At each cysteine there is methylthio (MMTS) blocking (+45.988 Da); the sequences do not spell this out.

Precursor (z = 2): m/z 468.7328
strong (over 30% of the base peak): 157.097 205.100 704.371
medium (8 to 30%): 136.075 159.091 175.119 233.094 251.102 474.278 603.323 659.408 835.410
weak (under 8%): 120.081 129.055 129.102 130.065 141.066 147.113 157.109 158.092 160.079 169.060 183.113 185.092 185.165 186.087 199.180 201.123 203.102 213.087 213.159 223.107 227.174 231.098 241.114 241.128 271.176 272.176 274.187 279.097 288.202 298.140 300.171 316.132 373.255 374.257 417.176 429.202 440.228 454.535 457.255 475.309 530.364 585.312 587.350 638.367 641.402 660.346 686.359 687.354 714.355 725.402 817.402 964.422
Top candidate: TMTEWLR - near certain
Matched intensity: 58%; Species: Marchantia polymorpha; Neutral mass: 935.451 Da; Residues whose order the peaks leave open: none
Interpreted peaks: y1-18 (157.109), y1-17 (158.092), Imm-W (159.091), y1 (175.119), TE-28 internal (203.102), a2 (205.100), TE-18 internal (213.087), TE internal (231.098), b2 (233.094), y2-17 (271.176), WL-28 internal (272.176), y2 (288.202), WL internal (300.171), b3-18 (316.132), TEW internal (417.176), y3-17 (457.255), y3 (474.278), y4-18 (585.312), y4 (603.323), y5-18 (686.359), y5 (704.371), y6-18 (817.402), y6 (835.410)

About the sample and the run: The sample analysed here came from Marchantia polymorpha. Protease: trypsin. Mass spectrometer Orbitrap Exploris 480, fragmentation HCD.